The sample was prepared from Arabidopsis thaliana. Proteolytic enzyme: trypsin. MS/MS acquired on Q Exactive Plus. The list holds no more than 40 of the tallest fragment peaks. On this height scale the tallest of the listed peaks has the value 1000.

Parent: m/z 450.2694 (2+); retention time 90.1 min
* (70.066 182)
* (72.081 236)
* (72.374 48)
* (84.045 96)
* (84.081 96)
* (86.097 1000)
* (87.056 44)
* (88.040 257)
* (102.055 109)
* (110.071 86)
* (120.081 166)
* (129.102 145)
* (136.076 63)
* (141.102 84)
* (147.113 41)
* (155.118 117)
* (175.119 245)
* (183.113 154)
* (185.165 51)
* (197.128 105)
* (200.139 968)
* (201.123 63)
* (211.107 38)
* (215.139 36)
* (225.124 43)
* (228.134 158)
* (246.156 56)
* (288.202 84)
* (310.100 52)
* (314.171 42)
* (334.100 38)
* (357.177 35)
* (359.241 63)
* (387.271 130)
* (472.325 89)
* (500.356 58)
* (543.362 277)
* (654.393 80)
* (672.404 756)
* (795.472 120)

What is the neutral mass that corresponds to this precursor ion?
The m/z less the proton mass (1.00728), all multiplied by 2, is 898.524 Da.

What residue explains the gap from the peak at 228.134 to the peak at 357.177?
Gap: 129.043 | Match: glutamate (E) | Residue mass: 129.043

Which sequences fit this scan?
  NIEALLAR, 0.99

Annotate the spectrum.
84.045 imm(E-H2O)
86.097 imm(L/I)
87.056 a1
102.055 imm(E)
175.119 y1
200.139 a2
211.107 b2-NH3
228.134 b2
246.156 y2
314.171 int(IEA)
357.177 b3
359.241 y3
472.325 y4
543.362 y5
672.404 y6

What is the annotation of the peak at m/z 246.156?
m/z 246.156 is due to y2, that is, the last 2 residues (AR), charge 1+.

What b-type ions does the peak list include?
b2 and b3.